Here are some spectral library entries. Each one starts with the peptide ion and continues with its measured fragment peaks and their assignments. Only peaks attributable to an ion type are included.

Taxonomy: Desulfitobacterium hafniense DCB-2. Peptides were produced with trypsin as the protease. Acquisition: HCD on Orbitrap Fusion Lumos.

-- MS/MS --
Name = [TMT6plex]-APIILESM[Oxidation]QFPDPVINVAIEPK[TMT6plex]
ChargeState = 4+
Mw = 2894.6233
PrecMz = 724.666
mass	Rel. Int.	ion
120.082	46	imm. F
169.135	177	int(PV-CO)
186.125	49	int(NV-CO)
197.130	124	int(PV)
213.089	161	int(PD)
214.120	52	int(NV)
215.141	33	int(LE-CO)
228.136	78	int(IN)
230.172	169	tag ion
235.077	54	int(SM[Oxidation])
237.170	77	y2²⁺
243.136	64	int(LE)
273.215	37	a1
276.104	64	int(M[Oxidation]Q)
285.158	42	int(NVA)
301.210	145	b1
310.142	98	int(PDP)
310.215	52	int(PVI)
312.158	73	int(DPV)
327.205	34	int(VIN)
360.158	29	int(FPD)
363.136	92	int(SM[Oxidation]Q)
376.279	212	y1
398.264	27	b2
409.212	149	int(PDPV)
424.259	67	int(PVIN)
473.333	999	y2
483.354	46	a3
511.349	230	b3
522.297	40	int(PDPVI)
523.329	39	int(PVINV)
584.366	110	y3-H2O
596.439	51	a4
602.377	140	y3
624.434	450	b4
636.341	38	int(PDPVIN)
715.462	109	y4
737.519	182	b5
786.499	124	y5
866.562	177	b6
935.585	36	b7-H2O
953.595	67	b7
999.612	31	y7
1100.632	28	b8
1228.691	33	b9
1375.760	38	b10
Chance of being right: 0.99

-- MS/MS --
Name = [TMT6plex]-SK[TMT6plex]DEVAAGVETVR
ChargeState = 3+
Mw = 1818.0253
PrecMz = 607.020
mass	Rel. Int.	ion
158.093	168	y1-NH3
173.130	132	int(TV-CO)
175.120	874	y1
201.125	102	int(TV)
230.172	243	tag ion
257.162	145	y2-NH3
274.189	104	y2
358.211	75	y3-NH3
375.238	342	y3
395.253	999	b3²⁺
459.775	723	b4²⁺
504.281	99	y4
509.310	383	b5²⁺
544.828	478	b6²⁺
580.347	302	b7²⁺
608.858	938	b8²⁺
658.393	280	b9²⁺
658.894	377	b9²⁺ isotope
660.372	264	y6
722.914	272	b10²⁺
731.409	303	y7
751.929	88	y12²⁺
752.431	95	y12²⁺ isotope
764.425	127	b11-H2O²⁺
802.447	428	y8
901.516	236	y9
1030.559	388	y10
1145.587	83	y11
1146.590	89	y11 isotope
Chance of being right: 0.99